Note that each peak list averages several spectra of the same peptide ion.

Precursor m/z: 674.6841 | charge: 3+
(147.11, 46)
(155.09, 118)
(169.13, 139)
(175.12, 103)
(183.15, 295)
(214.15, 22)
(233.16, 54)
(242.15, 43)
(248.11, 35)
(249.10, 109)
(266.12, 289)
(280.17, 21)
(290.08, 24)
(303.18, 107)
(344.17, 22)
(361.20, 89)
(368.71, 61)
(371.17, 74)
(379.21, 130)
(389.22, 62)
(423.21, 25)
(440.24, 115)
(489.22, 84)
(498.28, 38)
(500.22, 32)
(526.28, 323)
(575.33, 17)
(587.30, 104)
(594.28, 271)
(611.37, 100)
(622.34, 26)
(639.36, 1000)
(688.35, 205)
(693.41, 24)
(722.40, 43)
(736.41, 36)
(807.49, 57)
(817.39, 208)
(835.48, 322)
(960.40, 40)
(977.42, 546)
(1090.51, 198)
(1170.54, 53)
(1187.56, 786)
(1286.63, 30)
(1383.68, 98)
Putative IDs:
1. HQLFLPVPLC[Carbamidomethyl]ETFHQR (99%)
Mods: carbamidomethylation on C10
Molecular formula: C93H140N26O23S
Order not shown by the fragments: H1-Q2
Interpreted peaks: 175.12 (y1 +R), 303.18 (y2 +Q), 440.24 (y3 +H), 587.30 (y4 +F), 688.35 (y5 +T), 817.39 (y6 +E), 977.42 (y7 +C[Carbamidomethyl]), 489.22 (y7^2), 1090.51 (y8 +L), 1187.56 (y9 +P), 594.28 (y9^2), 1286.63 (y10 +V), 1383.68 (y11 +P), 266.12 (b2 +HQ), 379.21 (b3 +L), 526.28 (b4 +F), 639.36 (b5 +L), 736.41 (b6 +P), 368.71 (b6^2), 835.48 (b7 +V), 423.21 (y3-NH3), 960.40 (y7-NH3), 1170.54 (y9-NH3), 248.11 (b2-H2O), 249.10 (b2-NH3), 361.20 (b3-H2O), 622.34 (b5-NH3), 498.28 (a4), 611.37 (a5), 807.49 (a7), 214.15 (int(QL-CO)), 242.15 (int(QL)), 290.08 (int(C[Carbamidomethyl]E)), 371.17 (int(PLC[Carbamidomethyl])), 389.22 (int(QLF)), 500.22 (int(PLC[Carbamidomethyl]E))

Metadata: Source species: Escherichia coli. Fragmentation was done with HCD.